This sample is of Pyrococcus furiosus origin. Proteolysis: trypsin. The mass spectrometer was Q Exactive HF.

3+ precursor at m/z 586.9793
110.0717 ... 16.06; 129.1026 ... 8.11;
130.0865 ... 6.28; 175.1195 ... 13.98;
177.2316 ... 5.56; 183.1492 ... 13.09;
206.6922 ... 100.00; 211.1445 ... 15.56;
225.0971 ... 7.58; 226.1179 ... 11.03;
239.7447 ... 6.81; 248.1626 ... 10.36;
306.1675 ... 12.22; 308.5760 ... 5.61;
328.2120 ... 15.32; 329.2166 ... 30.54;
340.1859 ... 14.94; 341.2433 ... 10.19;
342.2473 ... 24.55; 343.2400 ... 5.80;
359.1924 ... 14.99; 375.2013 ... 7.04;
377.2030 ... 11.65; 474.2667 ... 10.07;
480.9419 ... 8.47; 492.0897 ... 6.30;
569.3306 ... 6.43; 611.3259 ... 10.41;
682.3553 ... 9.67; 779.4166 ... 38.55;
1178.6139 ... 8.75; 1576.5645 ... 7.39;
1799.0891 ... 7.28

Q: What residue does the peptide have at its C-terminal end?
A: Arginine (R).

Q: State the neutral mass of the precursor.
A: The calculation (m/z − 1.00728) × 3 returns 1757.916 Da.

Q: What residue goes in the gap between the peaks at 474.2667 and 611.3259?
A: The gap is 137.0592, which matches histidine (H), residue mass 137.0589.

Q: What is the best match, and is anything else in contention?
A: {"VSGISHATNLPAHVAER": "confident, 99%"}

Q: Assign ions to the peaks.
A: 779.4166 = y7, 110.0717 = immonium H, 175.1195 = y1, 306.1675 = y5++, 377.2030 = b8++, 226.1179 = b3-H2O, 611.3259 = y5, 474.2667 = y4, 682.3553 = y6, 1178.6139 = y11, 375.2013 = y3

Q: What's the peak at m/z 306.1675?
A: The peak at m/z 306.1675 comes from y5++, that is, the last 5 residues (HVAER), charge 2+.

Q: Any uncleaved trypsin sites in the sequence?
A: No.

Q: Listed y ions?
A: y1, y3, y4, y5, y6, y7 and y11.

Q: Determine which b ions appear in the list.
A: b8.